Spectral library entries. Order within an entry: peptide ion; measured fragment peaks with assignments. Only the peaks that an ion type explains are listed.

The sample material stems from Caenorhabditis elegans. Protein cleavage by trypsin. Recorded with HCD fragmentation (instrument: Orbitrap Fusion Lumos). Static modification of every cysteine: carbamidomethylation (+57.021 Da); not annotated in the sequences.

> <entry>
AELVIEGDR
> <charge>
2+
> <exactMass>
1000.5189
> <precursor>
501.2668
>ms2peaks
* 173.093:26 "a2"
* 175.120:24 "y1"
* 185.166:19 "int. LV-CO"
* 201.088:63 "b2"
* 213.160:9 "int. LV"
* 314.173:34 "b3"
* 347.169:20 "y3"
* 476.213:35 "y4"
* 589.299:100 "y5"
* 688.366:59 "y6"
* 801.449:60 "y7"
//
Estimated confidence: confident, 99%

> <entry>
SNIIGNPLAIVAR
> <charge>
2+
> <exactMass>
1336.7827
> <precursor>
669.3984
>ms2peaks
* 175.120:11 "y1"
* 202.083:67 "b2"
* 315.168:30 "b3"
* 739.486:65 "y7"
* 853.528:17 "y8"
* 910.550:100 "y9"
* 1023.632:69 "y10"
//
Estimated confidence: confident, 99%